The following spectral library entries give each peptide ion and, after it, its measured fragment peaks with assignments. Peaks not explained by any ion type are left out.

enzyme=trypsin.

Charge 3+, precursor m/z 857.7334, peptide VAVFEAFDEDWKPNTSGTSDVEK
120.081 22 immonium F
129.101 28 y1-H2O
143.117 20 a2
159.090 9 immonium W
171.113 43 b2
270.182 16 b3
348.154 9 internal FEA
447.225 10 internal AVFE
735.346 7 y7
822.380 10 y8
923.433 7 y9
1116.512 10 y11-H2O
1134.527 100 y11
1262.625 23 y12
1448.702 17 y13
1563.731 6 y14
1692.779 9 y15
1807.800 16 y16
1954.865 25 y17
2025.903 35 y18
2136.923 9 y19-H2O
2154.947 25 y19
2302.016 38 y20
2401.097 10 y21
Reliability: 99%

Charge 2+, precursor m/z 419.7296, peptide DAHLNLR
110.071 100 immonium H
175.119 28 y1
209.104 6 internal AH
288.203 5 y2
306.124 7 b3-H2O
324.130 17 b3
402.248 24 y3
515.330 76 y4
652.389 88 y5
723.426 11 y6
Reliability: 99%

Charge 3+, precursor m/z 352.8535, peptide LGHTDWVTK
110.071 55 immonium H
116.070 11 y2-NH3++
129.101 100 y1-H2O
147.113 63 y1
159.091 40 immonium W
195.089 46 internal GH
201.123 7 internal VT
230.149 11 y2-H2O
248.161 50 y2
347.229 13 y3
411.160 16 internal GHTD
524.246 11 b5
533.308 10 y4
710.326 9 b6
749.387 27 y6
925.456 26 y8-H2O
943.457 18 y8
Reliability: 99%

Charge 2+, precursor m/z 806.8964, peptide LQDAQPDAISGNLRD
357.179 14 b3
428.214 8 b4
661.328 14 y6
774.406 12 y7
845.451 18 y8
1057.527 100 y10
1185.584 11 y11
1256.623 9 y12
1371.653 18 y13
Reliability: 99%

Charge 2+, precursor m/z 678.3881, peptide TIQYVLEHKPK
101.071 31 immonium Q
110.071 13 immonium H
136.076 7 immonium Y
187.144 100 a2
215.139 25 b2
242.149 8 internal IQ
244.166 36 y2
264.135 7 internal QY-CO
266.160 29 internal HK
292.129 9 internal QY
343.198 26 b3
372.258 12 y3
395.204 9 internal EHK
638.363 16 y5
751.446 34 y6
850.515 34 y7
1013.577 50 y8
1112.608 12 b9
1123.621 48 y9-H2O
1124.610 19 y9-NH3
1141.636 39 y9
1254.726 8 y10
1355.763 46 p
Reliability: 99%